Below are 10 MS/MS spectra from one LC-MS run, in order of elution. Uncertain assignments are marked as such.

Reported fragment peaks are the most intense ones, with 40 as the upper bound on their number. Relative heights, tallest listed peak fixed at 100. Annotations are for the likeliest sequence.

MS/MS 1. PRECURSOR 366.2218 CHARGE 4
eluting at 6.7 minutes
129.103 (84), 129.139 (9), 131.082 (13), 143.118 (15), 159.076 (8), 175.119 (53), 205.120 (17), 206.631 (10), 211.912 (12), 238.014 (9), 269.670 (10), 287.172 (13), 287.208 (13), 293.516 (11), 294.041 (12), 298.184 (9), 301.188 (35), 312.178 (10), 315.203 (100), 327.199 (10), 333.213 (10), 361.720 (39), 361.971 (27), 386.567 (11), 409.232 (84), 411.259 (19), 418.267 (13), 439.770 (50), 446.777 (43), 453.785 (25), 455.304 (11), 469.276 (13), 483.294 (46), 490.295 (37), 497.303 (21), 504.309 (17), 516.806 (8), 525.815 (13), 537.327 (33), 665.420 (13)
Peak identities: 315.203 b3, 409.232 y3, 175.119 y1, 439.770 y8++, 483.294 b5, 361.720 parent-H2O++++, 490.295 y9++, 537.327 y4, 361.971 parent-H2O++++ M+1, 411.259 y7++, 205.120 y3++, 287.208 a3, 665.420 y5, 131.082 internal-SA-CO, 525.815 y10++, 293.516 y8+++, 333.213 y5++, 206.631 b4++, 312.178 y2, 327.199 y9+++, 129.139 a1, 159.076 internal-SA, 516.806 y10-H2O++
Suggested sequence: K[Dimethyl]SAPATGGVKKPHR [50%]

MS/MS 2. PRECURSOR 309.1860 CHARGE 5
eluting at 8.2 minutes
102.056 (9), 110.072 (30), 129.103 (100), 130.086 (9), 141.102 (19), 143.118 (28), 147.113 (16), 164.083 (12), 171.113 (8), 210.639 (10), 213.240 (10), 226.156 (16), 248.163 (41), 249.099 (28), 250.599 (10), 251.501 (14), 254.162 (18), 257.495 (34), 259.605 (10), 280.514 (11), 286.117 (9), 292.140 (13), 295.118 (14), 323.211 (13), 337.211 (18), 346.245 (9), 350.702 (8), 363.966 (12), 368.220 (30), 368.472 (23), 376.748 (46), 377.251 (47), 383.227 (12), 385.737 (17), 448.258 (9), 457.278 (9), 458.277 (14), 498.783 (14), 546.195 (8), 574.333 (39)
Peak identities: 129.103 y1-H2O, 574.333 y10++, 141.102 a2, 147.113 y1, 458.277 y12+++, 383.227 y10+++, 130.086 y1-NH3, 102.056 Imm-E, 346.245 y3, 457.278 y4-NH3, 350.702 y6++
Suggested sequence: APPKPRPPPEQAKK isolated at M+1 [85%]
From protein: Probable helicase with zinc finger domain (HELZ, P42694)

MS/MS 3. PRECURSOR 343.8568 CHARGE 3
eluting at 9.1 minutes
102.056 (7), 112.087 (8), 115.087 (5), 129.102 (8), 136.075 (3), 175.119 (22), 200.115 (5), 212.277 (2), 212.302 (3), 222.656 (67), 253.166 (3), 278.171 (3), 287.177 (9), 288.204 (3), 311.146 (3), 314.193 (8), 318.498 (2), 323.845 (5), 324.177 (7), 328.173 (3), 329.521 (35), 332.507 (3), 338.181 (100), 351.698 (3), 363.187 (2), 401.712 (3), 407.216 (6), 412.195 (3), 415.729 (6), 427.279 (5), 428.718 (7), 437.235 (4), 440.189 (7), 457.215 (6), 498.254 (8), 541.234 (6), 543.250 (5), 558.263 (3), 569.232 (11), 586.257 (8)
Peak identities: 338.181 parent-NH3+++, 222.656 y3++, 175.119 y1, 569.232 b4-NH3, 287.177 y4++, 112.087 Imm-R-NH3, 314.193 y2-NH3, 586.257 b4, 102.056 Imm-E, 440.189 b3-NH3, 407.216 y6-NH3++, 415.729 y6++, 457.215 b3, 427.279 y3-NH3, 200.115 b1, 351.698 y5++, 328.173 b2, 311.146 b2-NH3, 278.171 y4-H2O++, 558.263 a4
Suggested sequence: [Carbamyl]-RQEELRR [90%]

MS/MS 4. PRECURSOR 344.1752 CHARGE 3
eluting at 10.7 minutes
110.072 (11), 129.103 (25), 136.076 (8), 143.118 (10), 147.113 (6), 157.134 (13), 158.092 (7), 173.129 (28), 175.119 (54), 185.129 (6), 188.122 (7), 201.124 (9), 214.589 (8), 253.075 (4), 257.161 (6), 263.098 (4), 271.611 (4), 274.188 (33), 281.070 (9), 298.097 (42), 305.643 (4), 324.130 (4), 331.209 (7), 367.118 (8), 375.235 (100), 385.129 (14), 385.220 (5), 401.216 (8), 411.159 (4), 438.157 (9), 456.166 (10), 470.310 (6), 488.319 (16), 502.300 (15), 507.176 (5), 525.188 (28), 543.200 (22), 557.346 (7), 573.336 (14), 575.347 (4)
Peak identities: 375.235 y3, 175.119 y1, 298.097 b2, 274.188 y2, 525.188 b5-H2O, 173.129 internal-SL-CO, 543.200 b5, 488.319 y4, 385.129 b3, 110.072 Imm-H, 456.166 b4, 438.157 b4-H2O, 201.124 internal-SL, 367.118 b3-H2O, 557.346 y5-H2O, 188.122 y3++, 158.092 y1-NH3, 257.161 y2-NH3, 470.310 y4-H2O, 575.347 y5, 263.098 b5-H2O++
Suggested sequence: C[Carbamidomethyl]HSASLTVR [99%]
From protein: Non-POU domain-containing octamer-binding protein (NONO, Q15233)

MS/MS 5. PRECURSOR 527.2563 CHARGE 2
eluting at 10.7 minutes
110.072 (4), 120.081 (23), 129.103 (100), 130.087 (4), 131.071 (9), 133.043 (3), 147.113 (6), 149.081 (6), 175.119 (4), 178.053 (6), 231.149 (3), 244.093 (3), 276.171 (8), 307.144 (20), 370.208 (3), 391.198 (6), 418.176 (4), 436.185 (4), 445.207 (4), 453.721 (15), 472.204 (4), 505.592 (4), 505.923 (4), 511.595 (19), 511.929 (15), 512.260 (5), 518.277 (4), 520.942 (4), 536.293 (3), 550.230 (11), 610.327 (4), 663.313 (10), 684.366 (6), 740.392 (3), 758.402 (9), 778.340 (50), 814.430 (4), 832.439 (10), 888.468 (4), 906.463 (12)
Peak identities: 129.103 y1-H2O, 778.340 y6, 120.081 Imm-F, 307.144 y2, 453.721 y7++, 550.230 y4, 663.313 y5, 276.171 b2, 147.113 y1, 391.198 b3, 445.207 y7-NH3++, 418.176 y3-H2O, 436.185 y3, 130.087 y1-NH3, 472.204 internal-DINE, 133.043 Imm-C(cam)
Suggested sequence: FKDINEC[Carbamidomethyl]K [99%]
From protein: Fibrillin-1 (FBN1, P35555)

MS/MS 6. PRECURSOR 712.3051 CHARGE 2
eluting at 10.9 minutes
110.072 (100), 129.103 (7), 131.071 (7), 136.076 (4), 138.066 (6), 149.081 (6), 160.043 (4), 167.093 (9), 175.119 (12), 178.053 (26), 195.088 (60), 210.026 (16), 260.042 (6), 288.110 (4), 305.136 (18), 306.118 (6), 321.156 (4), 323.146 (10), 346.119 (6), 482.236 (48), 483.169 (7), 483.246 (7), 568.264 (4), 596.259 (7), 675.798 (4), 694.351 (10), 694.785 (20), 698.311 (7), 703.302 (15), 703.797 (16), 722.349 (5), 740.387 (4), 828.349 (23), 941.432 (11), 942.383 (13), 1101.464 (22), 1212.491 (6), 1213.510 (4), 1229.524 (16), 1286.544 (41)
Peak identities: none
Suggested sequence: not identified

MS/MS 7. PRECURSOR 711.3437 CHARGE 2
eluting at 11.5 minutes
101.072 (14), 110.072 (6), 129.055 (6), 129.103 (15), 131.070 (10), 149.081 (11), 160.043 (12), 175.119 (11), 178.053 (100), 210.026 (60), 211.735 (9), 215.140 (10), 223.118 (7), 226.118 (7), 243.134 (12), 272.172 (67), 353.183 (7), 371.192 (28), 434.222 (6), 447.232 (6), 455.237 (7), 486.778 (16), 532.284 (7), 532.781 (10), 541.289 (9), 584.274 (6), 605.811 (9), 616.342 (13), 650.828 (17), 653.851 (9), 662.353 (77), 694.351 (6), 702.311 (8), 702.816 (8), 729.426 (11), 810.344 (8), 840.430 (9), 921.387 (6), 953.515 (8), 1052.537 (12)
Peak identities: 662.353 parent-H3PO4++, 272.172 y2, 371.192 b3, 101.072 Imm-Q, 1052.537 b9-H3PO4, 243.134 b2, 175.119 y1, 215.140 a2, 541.289 y9-H3PO4++, 840.430 y7-H3PO4, 605.811 y10-H3PO4++, 953.515 y8-H3PO4, 810.344 y6, 455.237 y4-H3PO4, 353.183 b3-H2O, 584.274 y5-H3PO4, 921.387 y7-NH3
Suggested sequence: IEQLQKENS[Phospho]PR [99%]
From protein: Microtubule cross-linking factor 1 (MTCL1, Q9Y4B5)

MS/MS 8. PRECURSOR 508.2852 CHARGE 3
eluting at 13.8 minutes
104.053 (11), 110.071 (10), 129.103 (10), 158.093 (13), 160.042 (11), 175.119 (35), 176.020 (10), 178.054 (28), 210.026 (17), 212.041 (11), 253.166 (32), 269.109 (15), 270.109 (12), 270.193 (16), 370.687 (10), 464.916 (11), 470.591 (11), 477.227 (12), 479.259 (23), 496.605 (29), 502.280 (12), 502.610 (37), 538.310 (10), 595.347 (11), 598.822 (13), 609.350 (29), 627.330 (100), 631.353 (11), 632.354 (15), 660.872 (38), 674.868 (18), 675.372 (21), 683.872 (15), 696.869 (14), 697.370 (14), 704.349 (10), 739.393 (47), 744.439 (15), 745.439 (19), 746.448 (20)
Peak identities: 627.330 y14++, 502.610 parent-NH3+++, 175.119 y1, 253.166 b2-NH3, 609.350 b14++, 675.372 b15++ M+1, 674.868 b15++, 270.193 b2, 697.370 y15-NH3++ M+1, 696.869 y15-NH3++, 158.093 y1-NH3, 598.822 y13++, 502.280 parent-H2O+++, 477.227 y5, 470.591 y15+++, 104.053 Imm-M, 704.349 y8, 538.310 b6
Suggested sequence: LRGPGGPR[Dimethyl]GGLGGGMR [35%]

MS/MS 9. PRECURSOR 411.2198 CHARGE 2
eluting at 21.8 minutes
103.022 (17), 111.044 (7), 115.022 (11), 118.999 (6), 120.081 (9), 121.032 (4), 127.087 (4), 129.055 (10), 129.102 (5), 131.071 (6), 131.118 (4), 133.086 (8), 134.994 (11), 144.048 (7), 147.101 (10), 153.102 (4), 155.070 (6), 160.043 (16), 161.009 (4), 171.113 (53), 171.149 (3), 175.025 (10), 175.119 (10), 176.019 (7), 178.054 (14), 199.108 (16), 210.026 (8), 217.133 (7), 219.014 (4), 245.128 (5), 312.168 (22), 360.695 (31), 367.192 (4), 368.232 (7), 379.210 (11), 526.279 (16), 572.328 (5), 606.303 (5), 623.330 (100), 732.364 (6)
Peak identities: 623.330 y5, 171.113 a2, 360.695 y6++, 312.168 y5++, 199.108 b2, 526.279 y4, 379.210 y3, 175.119 y1, 120.081 Imm-F, 217.133 internal-PF-CO, 606.303 y5-NH3, 245.128 internal-PF
Suggested sequence: TPPFFGR [99%]
From protein: RNA-binding protein 14 (RBM14, Q96PK6)

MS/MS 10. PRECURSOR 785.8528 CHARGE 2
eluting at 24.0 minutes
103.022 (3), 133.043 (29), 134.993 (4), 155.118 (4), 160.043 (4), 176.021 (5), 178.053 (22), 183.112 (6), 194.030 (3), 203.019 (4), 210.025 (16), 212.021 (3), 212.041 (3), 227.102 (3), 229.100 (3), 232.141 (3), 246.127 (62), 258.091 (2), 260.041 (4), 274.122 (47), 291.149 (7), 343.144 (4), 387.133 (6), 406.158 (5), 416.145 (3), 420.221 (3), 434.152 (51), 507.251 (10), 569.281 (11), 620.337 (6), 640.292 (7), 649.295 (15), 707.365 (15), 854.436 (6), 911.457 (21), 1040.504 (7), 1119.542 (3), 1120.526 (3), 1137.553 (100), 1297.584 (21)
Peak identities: 1137.553 y11, 246.127 a2, 434.152 b3, 274.122 b2, 133.043 a1, 1297.584 y12, 911.457 y9, 707.365 y7, 649.295 y12++, 569.281 y11++, 507.251 y5, 640.292 y12-H2O++, 1040.504 y10, 854.436 y8, 387.133 internal-C[Carbamidomethyl]PE, 620.337 y6, 406.158 a3, 416.145 b3-H2O, 1120.526 y11-NH3, 420.221 y4, 227.102 internal-PE, 1119.542 y11-H2O, 258.091 internal-C[Carbamidomethyl]P
Suggested sequence: C[Carbamidomethyl]LC[Carbamidomethyl]PEGFSLSSSGR[Methyl] [60%]

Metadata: This sample is of Homo sapiens origin. The sample: treatment: anti-DDX4 immunoprecipitation; extract: immunoprecipitate. Digestion was done with trypsin. These are HCD spectra acquired on LTQ Orbitrap Elite.